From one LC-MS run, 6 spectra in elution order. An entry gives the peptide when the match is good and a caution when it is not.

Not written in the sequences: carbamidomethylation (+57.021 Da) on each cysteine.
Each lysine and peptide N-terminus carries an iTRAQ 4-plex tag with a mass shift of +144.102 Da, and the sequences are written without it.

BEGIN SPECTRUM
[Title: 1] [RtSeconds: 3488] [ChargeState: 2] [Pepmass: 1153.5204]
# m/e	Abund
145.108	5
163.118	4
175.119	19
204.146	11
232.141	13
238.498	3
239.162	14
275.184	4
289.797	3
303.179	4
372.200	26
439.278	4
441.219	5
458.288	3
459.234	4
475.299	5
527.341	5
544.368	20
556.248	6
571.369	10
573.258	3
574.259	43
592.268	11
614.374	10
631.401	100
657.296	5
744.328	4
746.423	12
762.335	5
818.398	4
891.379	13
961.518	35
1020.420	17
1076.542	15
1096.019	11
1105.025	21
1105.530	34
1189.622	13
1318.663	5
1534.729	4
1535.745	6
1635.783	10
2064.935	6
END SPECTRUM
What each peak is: y1 +R (175.12) | y3 +PK (544.37) | y4 +S (631.40) | y5 +D (746.42) | y7 +SQ (961.52) | b1 +S (232.14) | b2 +A (303.18) | b5 +SSD (592.27) | y3-NH3 (527.34) | y4-NH3 (614.37) | b3-H2O (372.20) | b4-H2O (459.23) | b5-H2O (574.26) | b7-H3PO4 (762.34) | b8-H3PO4 (891.38) | b9-H3PO4 (1020.42) | a1 (204.15) | a2 (275.18) | whole tag (145.11)
Putative peptide: SASSDT[+79.9663]SEELNSQDSPKR (low); else SASSDTS[+79.9663]EELNSQDSPKR (very low); else SAS[+79.9663]SDTSEELNSQDSPKR (very low); else SASS[+79.9663]DTSEELNSQDSPKR (very low)
Organism: Mus musculus

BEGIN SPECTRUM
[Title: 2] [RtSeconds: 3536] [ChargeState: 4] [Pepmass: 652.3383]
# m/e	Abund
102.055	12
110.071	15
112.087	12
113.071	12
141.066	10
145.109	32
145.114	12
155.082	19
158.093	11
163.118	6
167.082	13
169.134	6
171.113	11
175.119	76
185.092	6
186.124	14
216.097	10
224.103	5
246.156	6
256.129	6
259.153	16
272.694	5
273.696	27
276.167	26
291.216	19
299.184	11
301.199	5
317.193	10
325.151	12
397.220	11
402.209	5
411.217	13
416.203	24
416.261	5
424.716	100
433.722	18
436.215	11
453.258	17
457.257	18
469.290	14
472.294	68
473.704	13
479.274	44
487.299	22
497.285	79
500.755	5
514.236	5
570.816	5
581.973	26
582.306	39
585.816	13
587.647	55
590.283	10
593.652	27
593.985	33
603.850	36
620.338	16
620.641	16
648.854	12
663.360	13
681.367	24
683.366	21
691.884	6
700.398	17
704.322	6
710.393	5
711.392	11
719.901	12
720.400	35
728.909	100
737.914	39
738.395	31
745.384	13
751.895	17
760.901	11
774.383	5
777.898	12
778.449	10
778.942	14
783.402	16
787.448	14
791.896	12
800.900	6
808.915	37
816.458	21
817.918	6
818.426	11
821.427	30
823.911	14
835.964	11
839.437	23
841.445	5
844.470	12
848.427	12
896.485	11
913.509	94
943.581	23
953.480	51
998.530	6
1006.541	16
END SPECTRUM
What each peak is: y1 +R (175.12) | y2 +A (246.16) | y3 +A (317.19) | y4 +V (416.26) | y5 +A (487.30) | y8 +PSK (943.58) | y8 2+ (472.29) | y14 2+ (777.90) | b2 +PG (299.18) | b4 +PT (497.29) | b6 +PS (681.37) | b7 +G (738.40) | b8 +T (839.44) | b9 +N (953.48) | y1-NH3 (158.09) | y13-H3PO4 2+ (700.40) | y14-H3PO4 2+ (728.91) | y15-H3PO4 2+ (778.45) | y15-H2O 2+ (818.43) | y20-H3PO4 2+ (1006.54) | b4-H2O (479.27) | b6-H2O (663.36) | b8-H2O (821.43) | a4 (469.29) | a7 (710.39) | int. GPT (256.13) | immonium R-NH3 (112.09) | whole tag (145.11)
Putative peptide: PGPTPSGTNVGSSGRS[+79.9663]PSKAVAAR (fairly high); else PGPTPSGTNVGS[+79.9663]SGRSPSKAVAAR (very low); else PGPTPSGTNVGSS[+79.9663]GRSPSKAVAAR (very low)
Organism: Mus musculus

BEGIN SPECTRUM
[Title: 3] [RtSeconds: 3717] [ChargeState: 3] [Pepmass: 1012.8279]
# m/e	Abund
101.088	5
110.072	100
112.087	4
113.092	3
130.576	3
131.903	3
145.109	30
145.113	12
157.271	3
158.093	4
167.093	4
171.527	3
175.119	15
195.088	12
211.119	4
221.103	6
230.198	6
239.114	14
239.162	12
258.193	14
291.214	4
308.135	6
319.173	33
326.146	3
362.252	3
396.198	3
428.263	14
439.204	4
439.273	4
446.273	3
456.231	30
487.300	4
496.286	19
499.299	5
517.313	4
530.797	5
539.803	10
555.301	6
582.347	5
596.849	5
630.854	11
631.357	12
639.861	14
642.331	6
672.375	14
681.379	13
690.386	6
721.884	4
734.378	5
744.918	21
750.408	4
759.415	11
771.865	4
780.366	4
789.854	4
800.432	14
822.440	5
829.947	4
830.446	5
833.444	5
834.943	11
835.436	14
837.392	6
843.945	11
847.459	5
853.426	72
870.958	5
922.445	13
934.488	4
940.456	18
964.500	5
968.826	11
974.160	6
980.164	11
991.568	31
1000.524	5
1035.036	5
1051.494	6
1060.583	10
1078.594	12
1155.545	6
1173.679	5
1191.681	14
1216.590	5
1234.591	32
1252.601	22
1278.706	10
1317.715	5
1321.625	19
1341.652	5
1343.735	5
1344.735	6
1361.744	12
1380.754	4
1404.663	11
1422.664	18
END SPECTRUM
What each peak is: y1 +R (175.12) | y3 +GS (319.17) | y4 +H (456.23) | y5 +V (555.30) | y6 +S (642.33) | y8 +PN (853.43) | y9 +S (940.46) | y11 +SQ (1155.55) | y12 +P (1252.60) | b1 +L (258.19) | b3 +TS (446.27) | b4 +A (517.31) | b7 +SKD (991.57) | b7 2+ (496.29) | b8 +S (1078.59) | b8 2+ (539.80) | b9 +L (1191.68) | b10 +S (1278.71) | b10 2+ (639.86) | b11 2+ +T (690.39) | y1-NH3 (158.09) | y4-NH3 (439.20) | y9-H2O (922.45) | y10-NH3 (1051.49) | y12-H2O (1234.59) | y13-H3PO4 (1321.63) | y14-H3PO4 (1422.66) | y15-H3PO4 2+ (780.37) | b3-H2O (428.26) | b4-H2O (499.30) | b8-H2O (1060.58) | b8-H2O 2+ (530.80) | b9-H2O (1173.68) | b10-H2O 2+ (630.85) | b11-H2O (1361.74) | b11-H2O 2+ (681.38) | b13-H2O 2+ (800.43) | b14-H3PO4 2+ (843.95) | a1 (230.20) | prec-H3PO4 3+ (980.16) | int. HG-CO (167.09) | int. HG (195.09) | int. TH-CO (211.12) | int. TH-H2O (221.10) | int. TH (239.11) | int. STH-H2O (308.14) | int. STH (326.15) | immonium H (110.07) | immonium R-NH3 (112.09) | whole tag (145.11) | b10-H2O 2+ iso1 (631.36)
Putative peptide: LTSASKDSLSTHTS[+79.9663]PSQSPNSVHGSR (fairly high); else LTSASKDSLSTHT[+79.9663]SPSQSPNSVHGSR (very low)
Organism: Mus musculus

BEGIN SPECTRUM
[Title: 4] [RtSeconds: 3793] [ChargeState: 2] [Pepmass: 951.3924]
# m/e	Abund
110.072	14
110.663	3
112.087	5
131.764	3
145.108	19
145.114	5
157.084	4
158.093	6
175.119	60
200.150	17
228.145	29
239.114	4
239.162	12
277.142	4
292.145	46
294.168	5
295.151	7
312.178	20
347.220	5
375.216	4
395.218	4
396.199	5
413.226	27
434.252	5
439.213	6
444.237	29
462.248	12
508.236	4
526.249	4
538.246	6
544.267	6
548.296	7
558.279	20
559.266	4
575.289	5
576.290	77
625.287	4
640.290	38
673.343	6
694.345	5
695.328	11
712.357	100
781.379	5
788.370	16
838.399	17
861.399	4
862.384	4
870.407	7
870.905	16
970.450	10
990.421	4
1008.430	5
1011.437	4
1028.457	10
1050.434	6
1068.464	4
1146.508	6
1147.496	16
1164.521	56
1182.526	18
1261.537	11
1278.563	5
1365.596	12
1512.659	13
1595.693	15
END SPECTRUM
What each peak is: y1 +R (175.12) | y2 +H (312.18) | y3 +T (413.23) | y4 +M (544.27) | y6 +PA (712.36) | b1 +M[+15.9949] (292.15) | b2 +F (439.21) | b3 +S (526.25) | b4 +N (640.29) | y1-NH3 (158.09) | y2-H2O (294.17) | y2-NH3 (295.15) | y3-H2O (395.22) | y3-NH3 (396.20) | y6-H2O (694.35) | y6-NH3 (695.33) | y7-H3PO4 (781.38) | y8-H3PO4 (838.40) | y11-H3PO4 (1164.52) | y12-H3PO4 (1278.56) | y13-H3PO4 (1365.60) | y14-H3PO4 (1512.66) | b2-CH4SO (375.22) | b3-CH4SO (462.25) | b3-H2O (508.24) | b4-CH4SO (576.29) | b5-CH4SO (673.34) | b6-CH4SO (788.37) | int. TH (239.11) | int. PAMTH (538.25) | immonium H (110.07) | immonium R-NH3 (112.09) | whole tag (145.11)
Putative peptide: M[+15.9949]FSNPDNGS[+79.9663]PAMTHR (high)
Organism: Mus musculus

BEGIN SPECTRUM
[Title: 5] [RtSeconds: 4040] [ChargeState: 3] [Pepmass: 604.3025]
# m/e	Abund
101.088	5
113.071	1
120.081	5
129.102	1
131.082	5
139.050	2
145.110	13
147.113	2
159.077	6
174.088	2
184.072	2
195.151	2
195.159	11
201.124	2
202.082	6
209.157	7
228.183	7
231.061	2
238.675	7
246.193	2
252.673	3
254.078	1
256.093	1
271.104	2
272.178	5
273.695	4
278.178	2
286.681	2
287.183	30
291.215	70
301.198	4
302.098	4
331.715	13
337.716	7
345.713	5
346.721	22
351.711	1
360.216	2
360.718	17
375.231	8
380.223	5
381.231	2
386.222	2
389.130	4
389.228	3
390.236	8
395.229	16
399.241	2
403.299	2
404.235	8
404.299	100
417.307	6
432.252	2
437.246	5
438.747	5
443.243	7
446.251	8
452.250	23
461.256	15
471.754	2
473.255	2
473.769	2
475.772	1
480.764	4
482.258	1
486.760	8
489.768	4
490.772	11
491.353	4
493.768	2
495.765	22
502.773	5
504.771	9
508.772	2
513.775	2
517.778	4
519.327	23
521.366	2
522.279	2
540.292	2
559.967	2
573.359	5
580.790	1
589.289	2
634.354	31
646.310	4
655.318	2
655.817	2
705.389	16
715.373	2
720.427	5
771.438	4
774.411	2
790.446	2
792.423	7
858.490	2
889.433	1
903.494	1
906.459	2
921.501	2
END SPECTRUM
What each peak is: y1 +K (291.22) | y2 +I (404.30) | y3 +D (519.33) | y4 +D (634.35) | y5 +A (705.39) | y6 +S (792.42) | y7 +N (906.46) | b1 +K (417.31) | b1 2+ (209.16) | b2 2+ +S (252.67) | y6-H2O (774.41) | y7-NH3 (889.43) | b3-H3PO4 (573.36) | b3-H3PO4 2+ (287.18) | b4-H3PO4 (720.43) | b4-H3PO4 2+ (360.72) | b5-H3PO4 2+ (404.24) | b6-H3PO4 (921.50) | b6-H3PO4 2+ (461.26) | b7-H3PO4 2+ (504.77) | b8-H3PO4 2+ (540.29) | b10-H3PO4 2+ (655.32) | int. SA-CO (131.08) | int. SA (159.08) | int. SN-CO (174.09) | int. SN-H2O (184.07) | int. SN (202.08) | int. DD (231.06) | int. ADD (302.10) | int. SADD (389.13) | immonium F (120.08) | whole tag (145.11) | b10-H3PO4 2+ iso1 (655.82)
Putative peptide: KSS[+79.9663]FSNSADDIK (fairly high)
Organism: Mus musculus

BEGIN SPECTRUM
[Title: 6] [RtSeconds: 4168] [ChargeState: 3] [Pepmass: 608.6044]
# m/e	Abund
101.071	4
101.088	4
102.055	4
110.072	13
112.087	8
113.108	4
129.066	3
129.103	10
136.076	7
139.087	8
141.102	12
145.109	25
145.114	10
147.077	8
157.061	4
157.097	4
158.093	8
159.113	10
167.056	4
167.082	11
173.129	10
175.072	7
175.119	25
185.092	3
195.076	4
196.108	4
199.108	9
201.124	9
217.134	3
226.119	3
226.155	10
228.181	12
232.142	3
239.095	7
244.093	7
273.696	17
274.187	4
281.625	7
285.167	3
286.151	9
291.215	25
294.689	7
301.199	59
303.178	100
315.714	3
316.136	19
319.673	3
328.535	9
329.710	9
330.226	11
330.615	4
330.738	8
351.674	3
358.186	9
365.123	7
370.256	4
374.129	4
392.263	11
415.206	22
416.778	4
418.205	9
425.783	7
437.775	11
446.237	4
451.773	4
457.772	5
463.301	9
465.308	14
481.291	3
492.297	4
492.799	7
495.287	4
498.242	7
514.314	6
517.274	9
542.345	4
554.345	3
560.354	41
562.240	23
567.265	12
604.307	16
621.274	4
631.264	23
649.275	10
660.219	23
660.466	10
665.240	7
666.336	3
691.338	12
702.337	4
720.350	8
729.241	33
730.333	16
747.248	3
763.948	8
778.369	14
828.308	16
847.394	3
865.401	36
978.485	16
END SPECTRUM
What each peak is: y1 +R (175.12) | y2 +Q (303.18) | y3 +D (418.21) | y4 +V (517.27) | y5 +S (604.31) | y6 +S (691.34) | y7 +S (778.37) | y8 +S (865.40) | y9 +I (978.49) | b1 +S (232.14) | b5 (660.22) | b6 +S (747.25) | y1-NH3 (158.09) | y2-H2O (285.17) | y2-NH3 (286.15) | y8-H2O (847.39) | b3-H3PO4 (358.19) | b4-H3PO4 (415.21) | b5-H3PO4 (562.24) | b6-H3PO4 (649.28) | b6-H2O (729.24) | b7-H2O (828.31) | immonium Q (101.07) | immonium R-NH3 (112.09) | whole tag (145.11)
Putative peptide: SGS[+79.9663]GM[+15.9949]SVISSSSVDQR (fairly high)
Organism: Mus musculus

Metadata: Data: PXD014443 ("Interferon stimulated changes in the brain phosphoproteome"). Sample source (organism): Mus musculus. Conditions of this sample: material: primary astrocytes; extract: singly phosphorylated peptides; fraction: 2. Protein cleavage by trypsin. The instrument used was Q Exactive.